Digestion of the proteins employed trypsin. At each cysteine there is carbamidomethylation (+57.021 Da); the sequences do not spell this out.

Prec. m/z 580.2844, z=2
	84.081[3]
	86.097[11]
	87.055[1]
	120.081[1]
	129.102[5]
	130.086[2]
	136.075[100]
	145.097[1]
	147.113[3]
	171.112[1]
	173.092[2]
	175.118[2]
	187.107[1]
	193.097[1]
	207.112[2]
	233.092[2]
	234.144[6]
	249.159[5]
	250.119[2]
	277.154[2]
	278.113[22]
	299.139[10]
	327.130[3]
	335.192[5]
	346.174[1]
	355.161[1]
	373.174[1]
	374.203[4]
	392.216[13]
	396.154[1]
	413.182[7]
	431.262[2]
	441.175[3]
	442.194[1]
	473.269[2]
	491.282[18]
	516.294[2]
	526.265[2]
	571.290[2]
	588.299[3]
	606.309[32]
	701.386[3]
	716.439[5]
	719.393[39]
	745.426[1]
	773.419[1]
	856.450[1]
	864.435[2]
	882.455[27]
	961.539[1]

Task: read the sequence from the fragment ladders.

Since the precursor at m/z 580.2844 has charge 2+, its neutral mass is 1158.554 Da.

y series, reading in from the C-terminus, initial value water plus a proton (19.018):
y1 147.113: +128.095 = K
y2 234.144: +87.031 = S
y3 335.192: +101.048 = T
y4 392.216: +57.024 = G
y5 491.282: +99.066 = V
y6 606.309: +115.027 = D
y7 719.393: +113.084 = L/I
y8 882.455: +163.062 = Y
Spacing between the final y ion and MH+: 277.11 = a gap consistent with N + Y

For the b series, read from the N-terminus and start from a proton (1.007):
b? 278.113: +277.106 = a gap consistent with N + Y
b? 441.175: +163.062 = Y

These singly charged ions give only part of the sequence: <277.106>YLDVGTSK. I and L are not distinguished.

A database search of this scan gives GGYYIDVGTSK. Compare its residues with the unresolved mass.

The gap of 277.106 is GGY, calculated 277.106.
Its calculated mass is 1158.556 Da, and the precursor gives 1158.554.

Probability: 99%
Assignments: 147.113 -> y(1), 234.144 -> y(2), 335.192 -> y(3), 392.216 -> y(4), 491.282 -> y(5), 606.309 -> y(6), 719.393 -> y(7), 882.455 -> y(8), 278.113 -> b(3), 441.175 -> b(4), 129.102 -> y(1)-H2O, 130.086 -> y(1)-NH3, 374.203 -> y(4)-H2O, 473.269 -> y(5)-H2O, 588.299 -> y(6)-H2O, 701.386 -> y(7)-H2O, 87.055 -> a(2), 250.119 -> a(3), 413.182 -> a(4), 249.159 -> internal YI-CO, 277.154 -> internal YI, 373.174 -> internal DVGT, 84.081 -> imm K-NH3, 86.097 -> imm L/I, 136.075 -> imm Y